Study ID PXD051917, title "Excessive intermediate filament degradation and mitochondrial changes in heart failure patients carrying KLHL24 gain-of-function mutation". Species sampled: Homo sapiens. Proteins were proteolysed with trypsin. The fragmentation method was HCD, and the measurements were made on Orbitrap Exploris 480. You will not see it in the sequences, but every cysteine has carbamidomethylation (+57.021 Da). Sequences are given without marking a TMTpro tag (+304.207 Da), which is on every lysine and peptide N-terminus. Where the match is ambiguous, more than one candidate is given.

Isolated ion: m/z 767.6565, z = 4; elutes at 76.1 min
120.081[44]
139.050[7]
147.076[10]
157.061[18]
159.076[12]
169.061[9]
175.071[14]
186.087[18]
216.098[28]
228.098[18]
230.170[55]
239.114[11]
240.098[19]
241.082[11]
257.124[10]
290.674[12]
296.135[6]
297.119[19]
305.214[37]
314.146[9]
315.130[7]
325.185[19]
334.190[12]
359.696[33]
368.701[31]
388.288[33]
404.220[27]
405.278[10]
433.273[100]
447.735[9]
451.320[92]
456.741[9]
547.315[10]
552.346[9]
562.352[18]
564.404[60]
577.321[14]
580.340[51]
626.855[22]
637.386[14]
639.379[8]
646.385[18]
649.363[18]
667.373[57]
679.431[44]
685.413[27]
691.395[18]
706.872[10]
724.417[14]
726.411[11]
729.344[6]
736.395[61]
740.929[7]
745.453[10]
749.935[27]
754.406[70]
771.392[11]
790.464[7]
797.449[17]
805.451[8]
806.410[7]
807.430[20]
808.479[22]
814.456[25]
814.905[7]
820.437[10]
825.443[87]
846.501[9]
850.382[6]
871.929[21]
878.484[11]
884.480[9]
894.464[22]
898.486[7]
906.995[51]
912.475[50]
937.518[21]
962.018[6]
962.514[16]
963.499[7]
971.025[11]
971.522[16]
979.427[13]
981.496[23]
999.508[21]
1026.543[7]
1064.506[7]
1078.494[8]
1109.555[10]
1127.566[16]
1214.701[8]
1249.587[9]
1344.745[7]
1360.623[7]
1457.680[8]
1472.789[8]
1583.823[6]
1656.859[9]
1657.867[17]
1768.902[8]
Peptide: QFSSASSQQGQEEKEEDLK - very high
PTMs: only the fixed ones
Elemental formula: C112[13C]21H214N28[15N]6O47
Mass error: +1.4 ppm
Explained intensity: 69%
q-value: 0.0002
Taxon: Homo sapiens
Stretches of unproven order: none
Annotation: 433.273 b1+, 451.320 y1+, 825.443 b5+, 754.406 b4+, 736.395 b4-H2O+, 564.404 y2+, 667.373 b3+, 906.995 y10++, 580.340 b2+, 912.475 b6+, 120.081 imm(F), 679.431 y3+, 305.214 tag ion, 216.098 internal-SQ, 749.935 y7++, 685.413 y6++, 814.456 y8++, 981.496 b7-H2O+, 808.479 y4+, 894.464 b6-H2O+, 937.518 y5+, 999.508 b7+, 807.430 b5-H2O+, 297.119 internal-GQE-H2O, 157.061 internal-SS-H2O, 186.087 internal-QG, 562.352 internal-EK, 691.395 internal-EEK, 649.363 b3-H2O+, 797.449 a5+, 1127.566 b8+, 962.514 y11-NH3++, 971.522 y11++ 13C, 175.071 internal-SS, 159.076 internal-SA, 971.025 y11++, 726.411 a4+, 878.484 y9++, 257.124 internal-QQ, 1109.555 b8-H2O+, 405.278 a1+, 820.437 internal-EEKE, 147.076 internal-SS-CO, 552.346 a2+, 884.480 a6+, 314.146 internal-QQG, 805.451 y8-H2O++, 639.379 a3+, 315.130 internal-GQE, 740.929 y7-H2O++, 898.486 y10-NH3++, 790.464 y4-H2O+, 1026.543 y12-NH3++, 962.018 y11-H2O++